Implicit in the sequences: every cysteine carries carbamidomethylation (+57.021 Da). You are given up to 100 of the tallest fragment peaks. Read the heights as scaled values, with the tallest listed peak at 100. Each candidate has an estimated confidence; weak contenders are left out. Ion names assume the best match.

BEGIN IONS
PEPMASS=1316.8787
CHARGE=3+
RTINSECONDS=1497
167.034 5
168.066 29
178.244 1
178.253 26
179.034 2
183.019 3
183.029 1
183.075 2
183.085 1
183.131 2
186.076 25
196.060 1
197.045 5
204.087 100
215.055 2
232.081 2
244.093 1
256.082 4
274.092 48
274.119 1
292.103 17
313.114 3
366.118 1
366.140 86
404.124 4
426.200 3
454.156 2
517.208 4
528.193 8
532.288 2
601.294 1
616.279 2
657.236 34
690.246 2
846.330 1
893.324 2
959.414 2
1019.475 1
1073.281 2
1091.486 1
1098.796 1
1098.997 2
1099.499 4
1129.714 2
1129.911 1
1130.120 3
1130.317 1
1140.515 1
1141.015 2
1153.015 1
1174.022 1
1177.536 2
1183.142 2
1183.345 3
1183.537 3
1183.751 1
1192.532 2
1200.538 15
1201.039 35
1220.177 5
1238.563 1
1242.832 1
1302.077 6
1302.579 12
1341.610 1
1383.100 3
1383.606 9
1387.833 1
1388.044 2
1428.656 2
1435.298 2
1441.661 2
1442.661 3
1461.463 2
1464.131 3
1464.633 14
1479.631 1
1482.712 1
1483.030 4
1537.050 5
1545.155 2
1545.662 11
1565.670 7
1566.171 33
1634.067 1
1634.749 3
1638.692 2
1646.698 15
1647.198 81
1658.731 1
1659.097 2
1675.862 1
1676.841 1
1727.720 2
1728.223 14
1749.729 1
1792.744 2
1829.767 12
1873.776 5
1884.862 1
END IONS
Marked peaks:
| m/z | ion |
|---|---|
| 204.087 | oxonium HexNAc |
| 366.140 | oxonium HexHexNAc |
| 274.092 | oxonium NeuAc-H2O |
| 1201.039 | Y1++ isotope |
| 657.236 | oxonium HexHexNAcNeuAc |
| 168.066 | oxonium HexNAc-2H2O |
| 186.076 | oxonium HexNAc-H2O |
| 292.103 | oxonium NeuAc |
| 1200.538 | Y1++ |
| 1302.579 | Y2++ isotope |
| 1383.606 | Y3++ isotope |
| 528.193 | oxonium Hex2HexNAc |
| 1302.077 | Y2++ |
| 1099.499 | Y0++ isotope |
| 404.124 | b3 |
| 517.208 | b4 |
| 1383.100 | Y3++ |
| 1464.131 | Y4++ |
| 1545.155 | Y5++ |
| 959.414 | b8 |
| 532.288 | y4 |
| 616.279 | b5 |
| 1098.997 | Y0++ |
| 274.119 | internal-CI |
| 1749.729 | b15-NH3 |
| 846.330 | b7 |
| 244.093 | b2 |
Rank 1: DQCIVDDITYNVN[Glycan:HexNAc4Hex4NeuAc1]DTFHK
Assignment confidence: 90%
Molecular formula: C161H250N30O82S
Calculated mass: 3947.6036 Da
Explained intensity: 57%
Protein match: Fibronectin (FN1, P02751)
Location: 516-533
Measured neutral mass: 3947.614 Da

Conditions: The sample comes from Homo sapiens. The digestion used trypsin. Note that the data were acquired on Orbitrap Fusion Lumos with HCD fragmentation.